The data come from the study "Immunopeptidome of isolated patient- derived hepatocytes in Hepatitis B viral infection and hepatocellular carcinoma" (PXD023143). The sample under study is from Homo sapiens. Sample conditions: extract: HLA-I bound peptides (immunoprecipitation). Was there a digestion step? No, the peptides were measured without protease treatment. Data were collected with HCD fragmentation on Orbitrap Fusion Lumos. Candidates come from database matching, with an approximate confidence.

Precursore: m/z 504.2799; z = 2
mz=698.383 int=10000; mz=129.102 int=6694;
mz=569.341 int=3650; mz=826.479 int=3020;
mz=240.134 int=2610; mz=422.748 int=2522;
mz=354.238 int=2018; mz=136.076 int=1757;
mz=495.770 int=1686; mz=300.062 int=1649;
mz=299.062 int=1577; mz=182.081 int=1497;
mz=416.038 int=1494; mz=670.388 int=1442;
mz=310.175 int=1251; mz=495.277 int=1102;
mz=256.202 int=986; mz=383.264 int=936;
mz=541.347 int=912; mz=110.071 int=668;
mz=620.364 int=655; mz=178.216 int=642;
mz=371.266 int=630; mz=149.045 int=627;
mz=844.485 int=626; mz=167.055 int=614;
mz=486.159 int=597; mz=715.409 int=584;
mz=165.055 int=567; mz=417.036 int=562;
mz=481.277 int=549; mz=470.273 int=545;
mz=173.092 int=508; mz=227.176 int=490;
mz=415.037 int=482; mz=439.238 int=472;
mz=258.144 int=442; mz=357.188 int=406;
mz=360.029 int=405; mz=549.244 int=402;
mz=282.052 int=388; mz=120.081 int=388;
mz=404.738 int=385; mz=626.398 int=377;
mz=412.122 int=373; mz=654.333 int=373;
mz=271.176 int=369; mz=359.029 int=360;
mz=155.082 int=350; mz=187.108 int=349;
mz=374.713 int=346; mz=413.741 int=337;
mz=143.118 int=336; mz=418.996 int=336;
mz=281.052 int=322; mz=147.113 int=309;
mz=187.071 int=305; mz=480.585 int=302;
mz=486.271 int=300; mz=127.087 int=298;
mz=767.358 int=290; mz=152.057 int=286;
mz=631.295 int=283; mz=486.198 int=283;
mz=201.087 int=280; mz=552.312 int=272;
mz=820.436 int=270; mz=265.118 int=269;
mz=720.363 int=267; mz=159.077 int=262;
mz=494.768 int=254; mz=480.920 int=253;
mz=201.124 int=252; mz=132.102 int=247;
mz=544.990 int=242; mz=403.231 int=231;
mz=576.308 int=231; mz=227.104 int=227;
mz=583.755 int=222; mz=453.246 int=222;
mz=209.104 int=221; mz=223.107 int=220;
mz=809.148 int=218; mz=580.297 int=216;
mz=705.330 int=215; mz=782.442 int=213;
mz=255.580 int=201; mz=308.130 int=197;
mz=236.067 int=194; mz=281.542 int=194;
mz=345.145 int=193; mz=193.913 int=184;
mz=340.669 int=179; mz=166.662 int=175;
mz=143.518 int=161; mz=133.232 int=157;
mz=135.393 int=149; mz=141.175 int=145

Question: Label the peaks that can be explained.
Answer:
182.081: y1 +Y
310.175: y2 +K
201.087: b2 +AE
357.188: b3 +R
470.273: b4 +L
569.341: b5 +V
698.383: b6 +E
826.479: b7 +K
413.741: b7^2+
453.246: b4-NH3
552.312: b5-NH3
404.738: b7-H2O^2+
173.092: a2
541.347: a5
670.388: a6
495.277: precursor-H2O^2+
495.770: precursor-NH3^2+
136.076: imm. Y

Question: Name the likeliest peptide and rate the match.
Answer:
  AERLVEKY	0.99